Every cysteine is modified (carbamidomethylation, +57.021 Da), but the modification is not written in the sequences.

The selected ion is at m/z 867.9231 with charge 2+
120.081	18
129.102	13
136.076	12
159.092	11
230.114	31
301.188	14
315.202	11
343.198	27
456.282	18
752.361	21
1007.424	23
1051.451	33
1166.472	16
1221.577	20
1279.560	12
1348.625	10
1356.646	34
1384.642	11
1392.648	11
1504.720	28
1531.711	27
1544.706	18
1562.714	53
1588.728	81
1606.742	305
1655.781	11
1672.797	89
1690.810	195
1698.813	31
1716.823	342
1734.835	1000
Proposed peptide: TGALLLDGNTLNYFGK + a calcium ion in place of two protons (+37.947 Da) (site open) - 0.40
Fragment assignments: 1166.47 (y10); 1279.56 (y11); 1392.65 (y12); 230.11 (b3); 343.20 (b4); 456.28 (b5); 1221.58 (b12); 1384.64 (b13); 1531.71 (b14); 1588.73 (b15); 129.10 (y1-H2O); 315.20 (a4); 1356.65 (a13); 1734.84 (precursor); 120.08 (immonium F); 136.08 (immonium Y)

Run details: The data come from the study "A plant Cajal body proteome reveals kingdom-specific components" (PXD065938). Species of origin: Nicotiana benthamiana. Sample details: material: leaf nuclear fractions and isolated Cajal bodies; extract: fluorescence-activated sorted nuclei and particles, crosslink reversed; method: label-free, Orbitrap Exploris 480, top20 HCD; pooled peak list. Digestion protease: trypsin. The peak lists were processed by MaxQuant, which moves fragments of known charge to their 1+ m/z.